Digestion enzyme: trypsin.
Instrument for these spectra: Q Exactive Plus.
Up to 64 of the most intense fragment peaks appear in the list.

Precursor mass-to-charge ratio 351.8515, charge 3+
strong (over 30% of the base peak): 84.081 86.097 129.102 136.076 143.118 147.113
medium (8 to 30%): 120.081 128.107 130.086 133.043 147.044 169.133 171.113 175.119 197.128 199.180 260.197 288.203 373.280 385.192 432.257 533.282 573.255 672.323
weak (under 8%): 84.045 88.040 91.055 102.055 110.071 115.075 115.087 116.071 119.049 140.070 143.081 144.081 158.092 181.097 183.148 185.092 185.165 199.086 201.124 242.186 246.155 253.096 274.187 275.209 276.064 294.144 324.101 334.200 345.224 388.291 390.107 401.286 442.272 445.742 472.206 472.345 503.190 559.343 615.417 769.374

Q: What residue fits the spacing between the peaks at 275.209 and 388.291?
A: gap=113.082; residue=leucine or isoleucine (L/I); residue mass=113.084

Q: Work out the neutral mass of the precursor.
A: The value is 1052.533 Da, the product of (m/z − 1.00728) and 3.

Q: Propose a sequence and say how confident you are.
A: YC[Carbamidomethyl]DNLLKK
Confidence: very high

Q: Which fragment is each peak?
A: 86.10 [imm L/I] | 136.08 [imm Y] | 129.10 [y1-H2O] | 147.11 [y1] | 84.08 [imm K-NH3] | 130.09 [y1-NH3] | 133.04 [imm C(cam)] | 275.21 [y2] | 388.29 [y3] | 390.11 [internal-C[Carbamidomethyl]DN] | 324.10 [b2] | 615.42 [y5] | 88.04 [imm D] | 503.19 [internal-C[Carbamidomethyl]DNL] | 445.74 [y7²⁺]

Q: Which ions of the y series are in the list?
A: y1, y2, y3, y5 and y7.

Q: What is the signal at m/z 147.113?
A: The peak at m/z 147.113 comes from y1, that is, the last residue (K), charge 1+.